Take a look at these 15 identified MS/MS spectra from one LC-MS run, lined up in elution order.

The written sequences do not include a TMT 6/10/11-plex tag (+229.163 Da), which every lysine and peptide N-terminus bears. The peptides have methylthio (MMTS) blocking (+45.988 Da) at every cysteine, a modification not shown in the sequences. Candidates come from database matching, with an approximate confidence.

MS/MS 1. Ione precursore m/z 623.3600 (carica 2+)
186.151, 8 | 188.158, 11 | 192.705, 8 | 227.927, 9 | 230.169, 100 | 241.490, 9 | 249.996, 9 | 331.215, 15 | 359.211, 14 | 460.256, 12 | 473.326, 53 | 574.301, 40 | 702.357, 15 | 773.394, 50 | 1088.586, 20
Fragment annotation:
230.169: intact tag
331.215: a1
359.211: b1
460.256: b2
473.326: y2
574.301: b3
702.357: b4
773.394: b5
Potential peptides:
1. ETNQAPK (98%)
PTMs: only the fixed ones | Molecular formula: C48[13C]8H94N12[15N]2O17 | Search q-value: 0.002 | Protein's organism: Rattus norvegicus | Neutral mass: 1244.705 Da

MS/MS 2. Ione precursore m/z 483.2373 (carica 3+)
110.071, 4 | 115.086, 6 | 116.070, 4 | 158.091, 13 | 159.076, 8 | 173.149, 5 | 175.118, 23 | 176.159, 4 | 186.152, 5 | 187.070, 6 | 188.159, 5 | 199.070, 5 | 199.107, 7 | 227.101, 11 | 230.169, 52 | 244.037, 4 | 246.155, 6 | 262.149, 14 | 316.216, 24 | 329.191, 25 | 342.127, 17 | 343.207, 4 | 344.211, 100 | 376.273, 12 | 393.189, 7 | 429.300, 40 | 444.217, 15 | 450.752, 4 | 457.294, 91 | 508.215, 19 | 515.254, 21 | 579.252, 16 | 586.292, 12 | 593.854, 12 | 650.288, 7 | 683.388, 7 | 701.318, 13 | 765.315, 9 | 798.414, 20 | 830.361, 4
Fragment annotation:
158.091: y1-17
159.076: internal-DA-28
175.118: y1
187.070: internal-DA
199.107: internal-PE-28
227.101: internal-PE
230.169: intact tag
246.155: y2
316.216: a1
329.191: y3-64
342.127: internal-PED
344.211: b1
393.189: y3
429.300: a2
444.217: y4-64
457.294: b2
508.215: y4
515.254: y5-64
579.252: y5
586.292: y6-64
650.288: y6
683.388: b4
701.318: y7-64
765.315: y7
798.414: b5
830.361: y8-64
Potential peptides:
1. NIPEDAADM(ox)AR (99%)
PTMs: oxidation on M9 | Molecular formula: C56[13C]4H99N16[15N]O22S | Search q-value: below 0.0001 | Neutral mass: 1446.690 Da

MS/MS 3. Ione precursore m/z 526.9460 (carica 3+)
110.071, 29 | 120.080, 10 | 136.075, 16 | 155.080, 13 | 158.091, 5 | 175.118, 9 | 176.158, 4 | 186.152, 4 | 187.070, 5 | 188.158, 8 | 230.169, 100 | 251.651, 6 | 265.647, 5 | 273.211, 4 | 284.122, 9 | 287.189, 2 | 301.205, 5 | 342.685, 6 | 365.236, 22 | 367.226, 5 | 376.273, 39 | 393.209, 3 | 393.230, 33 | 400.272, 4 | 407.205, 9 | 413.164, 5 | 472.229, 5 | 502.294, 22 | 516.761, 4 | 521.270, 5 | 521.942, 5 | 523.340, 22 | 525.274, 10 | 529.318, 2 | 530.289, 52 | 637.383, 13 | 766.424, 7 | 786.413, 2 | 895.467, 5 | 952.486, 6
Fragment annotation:
110.071: Imm-H
120.080: Imm-F
136.075: Imm-Y
155.080: internal-PG
187.070: internal-GE
230.169: intact tag
265.647: b2^2
284.122: internal-PGE
342.685: b4^2
365.236: a1
376.273: y1
393.230: b1
407.205: b5^2
413.164: internal-PGEE
502.294: a2
516.761: y7-17^2
521.270: prec-17^3
523.340: y2
525.274: y7^2
530.289: b2
637.383: y3
766.424: y4
895.467: y5
952.486: y6
Potential peptides:
1. YHPGEENFK (99%)
PTMs: only the fixed ones | Molecular formula: C67[13C]8H109N15[15N]2O20 | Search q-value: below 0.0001 | Neutral mass: 1577.816 Da

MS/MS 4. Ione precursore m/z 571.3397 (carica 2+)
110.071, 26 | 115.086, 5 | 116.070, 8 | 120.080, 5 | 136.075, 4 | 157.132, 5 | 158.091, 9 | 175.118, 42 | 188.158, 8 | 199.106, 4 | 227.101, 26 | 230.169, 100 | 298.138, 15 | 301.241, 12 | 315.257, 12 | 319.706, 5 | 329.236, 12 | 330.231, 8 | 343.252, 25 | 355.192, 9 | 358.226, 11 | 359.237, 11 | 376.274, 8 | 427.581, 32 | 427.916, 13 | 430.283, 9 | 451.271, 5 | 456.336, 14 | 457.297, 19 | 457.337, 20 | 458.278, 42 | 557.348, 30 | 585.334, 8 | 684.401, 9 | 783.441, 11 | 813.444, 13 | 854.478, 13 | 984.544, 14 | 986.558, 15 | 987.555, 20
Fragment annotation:
158.091: y1-17
175.118: y1
230.169: intact tag
298.138: internal-PEA
301.241: a1
329.236: b1
359.237: y3
430.283: a2
458.278: b2
557.348: b3
585.334: y5
684.401: y6
783.441: b5
813.444: y7
854.478: b6
Potential peptides:
1. VEVPEALR (99%)
PTMs: only the fixed ones | Molecular formula: C48[13C]4H89N12[15N]O15 | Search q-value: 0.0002 | Neutral mass: 1140.665 Da

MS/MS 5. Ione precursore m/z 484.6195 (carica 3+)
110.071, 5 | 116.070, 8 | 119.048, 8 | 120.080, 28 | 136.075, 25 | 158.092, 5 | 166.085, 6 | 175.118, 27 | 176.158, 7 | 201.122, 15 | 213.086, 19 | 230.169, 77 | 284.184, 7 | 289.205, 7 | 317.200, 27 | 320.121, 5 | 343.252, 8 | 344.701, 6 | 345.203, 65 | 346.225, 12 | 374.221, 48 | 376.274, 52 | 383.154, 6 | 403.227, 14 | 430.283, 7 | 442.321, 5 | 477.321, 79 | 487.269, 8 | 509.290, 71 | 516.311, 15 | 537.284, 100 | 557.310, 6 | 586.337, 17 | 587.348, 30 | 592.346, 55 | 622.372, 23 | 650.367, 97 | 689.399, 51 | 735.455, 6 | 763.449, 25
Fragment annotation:
136.075: Imm-Y
213.086: internal-PD
230.169: intact tag
289.205: a1
317.200: b1
345.203: y4^2
346.225: a2
374.221: b2
376.274: y1
477.321: y2
509.290: a3
537.284: b3
592.346: y3
622.372: a4
650.367: b4
689.399: y4
735.455: a5
763.449: b5
Potential peptides:
1. SGYLLPDTK (99%)
PTMs: only the fixed ones | Molecular formula: C61[13C]8H112N12[15N]2O19 | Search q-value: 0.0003 | Neutral mass: 1450.837 Da

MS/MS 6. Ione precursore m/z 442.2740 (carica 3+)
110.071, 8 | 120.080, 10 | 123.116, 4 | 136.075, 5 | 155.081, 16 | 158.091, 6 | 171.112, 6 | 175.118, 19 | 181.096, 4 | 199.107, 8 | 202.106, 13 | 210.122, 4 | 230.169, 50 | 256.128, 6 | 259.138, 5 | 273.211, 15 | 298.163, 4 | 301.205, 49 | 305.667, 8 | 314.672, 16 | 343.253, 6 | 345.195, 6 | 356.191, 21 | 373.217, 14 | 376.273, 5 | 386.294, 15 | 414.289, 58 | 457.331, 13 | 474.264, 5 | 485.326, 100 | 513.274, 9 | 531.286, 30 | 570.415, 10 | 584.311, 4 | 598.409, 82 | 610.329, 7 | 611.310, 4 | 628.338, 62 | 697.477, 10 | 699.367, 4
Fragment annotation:
155.081: internal-PG
158.091: y1-17
171.112: internal-TP-28
175.118: y1
181.096: internal-TP-18
199.107: internal-TP
230.169: intact tag
256.128: internal-PGT
259.138: y2-17
273.211: a1
301.205: b1
305.667: y6-18^2
314.672: y6^2
356.191: y3-17
373.217: y3
386.294: a2
414.289: b2
457.331: a3
474.264: y4
485.326: b3
513.274: y5-18
531.286: y5
570.415: a4
598.409: b4
610.329: y6-18
611.310: y6-17
628.338: y6
697.477: b5
Potential peptides:
1. ALALVPGTPTR (99%)
PTMs: only the fixed ones | Molecular formula: C57[13C]4H106N15[15N]O16 | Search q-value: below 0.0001 | Neutral mass: 1323.800 Da

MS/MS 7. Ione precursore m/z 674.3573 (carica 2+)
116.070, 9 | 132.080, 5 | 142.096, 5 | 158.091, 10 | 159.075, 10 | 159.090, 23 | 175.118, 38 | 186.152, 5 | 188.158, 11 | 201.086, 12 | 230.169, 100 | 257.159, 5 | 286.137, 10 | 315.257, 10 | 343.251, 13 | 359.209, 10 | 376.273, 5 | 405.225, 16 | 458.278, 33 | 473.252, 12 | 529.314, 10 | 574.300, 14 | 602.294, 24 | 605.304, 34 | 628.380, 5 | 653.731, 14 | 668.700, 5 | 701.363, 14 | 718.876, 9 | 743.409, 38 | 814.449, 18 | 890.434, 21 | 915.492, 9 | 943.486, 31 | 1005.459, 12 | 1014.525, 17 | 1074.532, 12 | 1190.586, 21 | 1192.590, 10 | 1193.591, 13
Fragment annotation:
158.091: y1-17
175.118: y1
201.086: internal-AE
230.169: intact tag
257.159: y2-17
286.137: internal-DAV
315.257: a1
343.251: b1
405.225: y3
458.278: b2
529.314: b3
605.304: y5
628.380: b4
743.409: b5
814.449: b6
890.434: y8
915.492: a7
943.486: b7
1005.459: y9
1074.532: b8
Potential peptides:
1. IDAVDAEMVR (99%)
PTMs: only the fixed ones | Molecular formula: C54[13C]4H99N14[15N]O19S | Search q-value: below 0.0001 | Protein's organism: Rattus norvegicus | Neutral mass: 1346.700 Da

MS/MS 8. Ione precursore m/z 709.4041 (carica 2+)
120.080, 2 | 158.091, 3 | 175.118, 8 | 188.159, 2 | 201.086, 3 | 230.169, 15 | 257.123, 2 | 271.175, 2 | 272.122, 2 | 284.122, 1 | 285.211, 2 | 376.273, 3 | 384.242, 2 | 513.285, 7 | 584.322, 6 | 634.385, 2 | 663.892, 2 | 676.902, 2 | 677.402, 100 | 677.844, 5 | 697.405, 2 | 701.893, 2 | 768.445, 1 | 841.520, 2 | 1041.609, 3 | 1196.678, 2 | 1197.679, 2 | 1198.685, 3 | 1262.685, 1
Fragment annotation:
158.091: y1-17
175.118: y1
230.169: intact tag
271.175: y2-17
384.242: b2-64
513.285: b3-64
584.322: b4-64
677.402: prec-64^2
697.405: b5-64
768.445: b6-64
841.520: y8
1041.609: y10
Potential peptides:
1. M(ox)AEAIAQGLIR (90%)
PTMs: oxidation on M1 | Molecular formula: C58[13C]4H109N16[15N]O18S | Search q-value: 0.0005 | Protein's organism: Rattus norvegicus | Neutral mass: 1416.794 Da

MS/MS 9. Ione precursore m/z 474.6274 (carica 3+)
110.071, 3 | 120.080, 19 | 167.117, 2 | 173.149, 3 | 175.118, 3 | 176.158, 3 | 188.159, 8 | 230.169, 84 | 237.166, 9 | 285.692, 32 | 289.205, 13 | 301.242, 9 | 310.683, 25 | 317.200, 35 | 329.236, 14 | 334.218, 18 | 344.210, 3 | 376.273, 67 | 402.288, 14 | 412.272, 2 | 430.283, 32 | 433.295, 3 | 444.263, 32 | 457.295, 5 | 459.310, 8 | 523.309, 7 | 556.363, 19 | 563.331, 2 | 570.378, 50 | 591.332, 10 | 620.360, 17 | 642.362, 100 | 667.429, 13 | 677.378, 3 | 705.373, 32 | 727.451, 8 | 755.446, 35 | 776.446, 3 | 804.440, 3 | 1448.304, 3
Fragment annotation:
230.169: intact tag
237.166: y2^2
285.692: y3^2
289.205: a1
317.200: b1
334.218: y4^2
376.273: y1
402.288: a2
412.272: b2-18
430.283: b2
570.378: y3
642.362: b4
667.429: y4
727.451: a5
755.446: b5
Potential peptides:
1. SLPDLPPPK (99%)
PTMs: only the fixed ones | Molecular formula: C61[13C]8H114N12[15N]2O17 | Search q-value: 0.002 | Neutral mass: 1420.860 Da
Another precursor seems to contribute: VDFNVPM(ox)K [z=3] - b2 444.263, y2 523.309, b3 591.332, y3 620.360, b4 705.373, b5 804.440

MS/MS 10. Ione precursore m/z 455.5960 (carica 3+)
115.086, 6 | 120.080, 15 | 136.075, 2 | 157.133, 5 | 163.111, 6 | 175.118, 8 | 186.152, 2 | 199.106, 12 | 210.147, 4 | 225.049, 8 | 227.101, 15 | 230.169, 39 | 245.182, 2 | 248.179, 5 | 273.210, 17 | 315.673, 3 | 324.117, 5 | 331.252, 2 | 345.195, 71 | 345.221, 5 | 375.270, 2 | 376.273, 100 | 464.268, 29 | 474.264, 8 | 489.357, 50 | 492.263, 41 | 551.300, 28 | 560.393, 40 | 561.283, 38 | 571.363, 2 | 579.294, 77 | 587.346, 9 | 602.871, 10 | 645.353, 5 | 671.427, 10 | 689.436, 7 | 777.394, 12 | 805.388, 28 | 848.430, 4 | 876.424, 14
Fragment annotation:
120.080: Imm-F
199.106: internal-PE-28
227.101: internal-PE
230.169: intact tag
245.182: y2^2
345.195: b1
345.221: y4^2
376.273: y1
464.268: a2
489.357: y2
492.263: b2
551.300: a3
560.393: y3
561.283: b3-18
579.294: b3
671.427: y4-18
689.436: y4
777.394: a5
805.388: b5
848.430: a6
876.424: b6
Potential peptides:
1. DFSPEALK (99%)
PTMs: only the fixed ones | Molecular formula: C57[13C]8H103N11[15N]2O18 | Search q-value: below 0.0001 | Neutral mass: 1363.766 Da

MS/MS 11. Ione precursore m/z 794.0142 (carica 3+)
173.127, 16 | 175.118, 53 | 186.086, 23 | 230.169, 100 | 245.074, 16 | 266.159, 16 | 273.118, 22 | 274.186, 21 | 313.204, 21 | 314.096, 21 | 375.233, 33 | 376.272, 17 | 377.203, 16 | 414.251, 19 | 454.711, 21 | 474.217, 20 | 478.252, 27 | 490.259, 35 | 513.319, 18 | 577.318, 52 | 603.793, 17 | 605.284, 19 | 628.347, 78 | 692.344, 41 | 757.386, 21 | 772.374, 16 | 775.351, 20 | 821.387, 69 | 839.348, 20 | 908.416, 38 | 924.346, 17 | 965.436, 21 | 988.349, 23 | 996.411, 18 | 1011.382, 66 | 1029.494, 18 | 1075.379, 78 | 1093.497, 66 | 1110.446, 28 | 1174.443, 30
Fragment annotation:
175.118: y1
186.086: internal-GQ
230.169: intact tag
245.074: internal-DE
273.118: internal-SGQ
274.186: y2
375.233: y3
377.203: b1
414.251: b2-64
478.252: b2
490.259: y4
513.319: b3-64
577.318: b3
605.284: y5
628.347: b4-64
692.344: b4
757.386: b5-64
775.351: y7-64
821.387: b5
839.348: y7
908.416: b6
924.346: y8-64
965.436: b7
988.349: y8
1011.382: y9-64
1029.494: b8-64
1075.379: y9
1093.497: b8
1110.446: y10-64
1174.443: y10
Potential peptides:
1. M(ox)TVDESGQLVSCSM(ox)DDTVR (99%)
PTMs: oxidation on M1 and oxidation on M14 | Molecular formula: C90[13C]4H159N24[15N]O38S4 | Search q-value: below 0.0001 | Protein's organism: Rattus norvegicus | Neutral mass: 2379.021 Da

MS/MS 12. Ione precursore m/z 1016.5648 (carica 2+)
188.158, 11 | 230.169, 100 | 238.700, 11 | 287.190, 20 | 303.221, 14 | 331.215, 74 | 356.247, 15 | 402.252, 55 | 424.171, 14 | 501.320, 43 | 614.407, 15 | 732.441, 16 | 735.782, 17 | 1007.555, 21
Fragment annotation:
230.169: intact tag
303.221: a1
331.215: b1
402.252: b2
501.320: b3
614.407: b4
732.441: y4
1007.555: prec-18^2
Potential peptides:
1. TAVLGEGDTVQLENK (90%)
PTMs: only the fixed ones | Molecular formula: C82[13C]8H152N20[15N]2O30 | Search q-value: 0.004 | Protein's organism: Rattus norvegicus | Neutral mass: 2031.115 Da

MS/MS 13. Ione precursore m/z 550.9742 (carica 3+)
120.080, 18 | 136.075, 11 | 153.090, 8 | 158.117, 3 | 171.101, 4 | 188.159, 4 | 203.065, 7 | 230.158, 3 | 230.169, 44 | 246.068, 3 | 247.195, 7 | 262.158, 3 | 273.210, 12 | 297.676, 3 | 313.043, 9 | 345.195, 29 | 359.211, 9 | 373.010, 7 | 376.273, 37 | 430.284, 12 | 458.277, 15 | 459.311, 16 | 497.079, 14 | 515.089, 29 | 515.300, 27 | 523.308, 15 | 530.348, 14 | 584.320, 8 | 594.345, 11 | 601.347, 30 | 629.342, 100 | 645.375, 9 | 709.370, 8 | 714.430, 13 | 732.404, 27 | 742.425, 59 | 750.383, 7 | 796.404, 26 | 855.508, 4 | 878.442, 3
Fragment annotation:
203.065: internal-SD
230.158: y2-64^2
230.169: intact tag
262.158: y2^2
297.676: y3^2
345.195: b1
376.273: y1
430.284: a2
458.277: b2
459.311: y2-64
515.300: b3
523.308: y2
530.348: y3-64
594.345: y3
601.347: a4
629.342: b4
645.375: y4-64
709.370: y4
714.430: a5
732.404: y5-64
742.425: b5
796.404: y5
855.508: b6
Potential peptides:
1. DIGNIISDAM(ox)K (99%)
PTMs: oxidation on M10 | Molecular formula: C65[13C]8H125N15[15N]2O23S | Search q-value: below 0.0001 | Neutral mass: 1649.901 Da

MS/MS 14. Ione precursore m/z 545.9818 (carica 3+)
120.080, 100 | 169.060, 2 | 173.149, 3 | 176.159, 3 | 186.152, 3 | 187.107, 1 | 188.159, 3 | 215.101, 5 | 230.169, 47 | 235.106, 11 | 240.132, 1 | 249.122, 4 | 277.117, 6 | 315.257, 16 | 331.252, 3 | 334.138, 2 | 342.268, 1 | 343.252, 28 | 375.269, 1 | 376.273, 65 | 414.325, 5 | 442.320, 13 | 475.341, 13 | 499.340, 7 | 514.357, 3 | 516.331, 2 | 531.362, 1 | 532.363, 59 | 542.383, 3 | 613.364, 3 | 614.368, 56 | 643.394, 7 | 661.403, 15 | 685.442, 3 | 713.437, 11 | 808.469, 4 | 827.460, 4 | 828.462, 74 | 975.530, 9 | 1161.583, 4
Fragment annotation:
120.080: Imm-F
187.107: internal-DV-28
215.101: internal-DV
230.169: intact tag
249.122: internal-FE-28
277.117: internal-FE
315.257: a1
334.138: internal-FEG
343.252: b1
376.273: y1
414.325: a2
442.320: b2
475.341: y2
499.340: b3
532.363: y3
614.368: b4
643.394: y4-18
661.403: y4
685.442: a5
713.437: b5
808.469: y5
828.462: b6
975.530: b7
1161.583: b9
Potential peptides:
1. LVGDVDFEGVK (99%)
PTMs: only the fixed ones | Molecular formula: C69[13C]8H124N14[15N]2O22 | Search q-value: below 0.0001 | Neutral mass: 1634.924 Da

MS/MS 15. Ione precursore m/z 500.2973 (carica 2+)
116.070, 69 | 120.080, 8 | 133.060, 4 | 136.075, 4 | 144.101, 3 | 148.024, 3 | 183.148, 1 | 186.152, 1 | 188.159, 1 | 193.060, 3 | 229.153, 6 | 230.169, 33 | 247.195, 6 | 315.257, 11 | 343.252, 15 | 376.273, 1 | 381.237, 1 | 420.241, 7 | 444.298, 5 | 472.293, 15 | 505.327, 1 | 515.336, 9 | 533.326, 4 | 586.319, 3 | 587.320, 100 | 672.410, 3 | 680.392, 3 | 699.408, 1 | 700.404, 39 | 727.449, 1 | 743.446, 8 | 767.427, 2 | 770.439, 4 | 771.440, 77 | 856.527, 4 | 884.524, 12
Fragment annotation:
116.070: y1
229.153: y2
230.169: intact tag
315.257: a1
343.252: b1
444.298: a2
472.293: b2
587.320: b3
672.410: a4
700.404: b4
743.446: a5
771.440: b5
856.527: a6
884.524: b6
Potential peptides:
1. LEDIALP (99%)
PTMs: only the fixed ones | Molecular formula: C43[13C]4H79N8[15N]O14 | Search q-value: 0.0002 | Protein's organism: Rattus norvegicus | Neutral mass: 998.580 Da

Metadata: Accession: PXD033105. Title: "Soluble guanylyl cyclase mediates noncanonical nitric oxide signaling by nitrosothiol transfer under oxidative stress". The study covers Mus musculus and Rattus norvegicus. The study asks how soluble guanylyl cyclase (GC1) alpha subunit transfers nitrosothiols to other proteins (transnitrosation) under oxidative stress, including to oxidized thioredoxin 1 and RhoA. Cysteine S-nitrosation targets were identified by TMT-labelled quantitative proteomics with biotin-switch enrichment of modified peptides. enzyme=trypsin. Acquired on Q Exactive HF.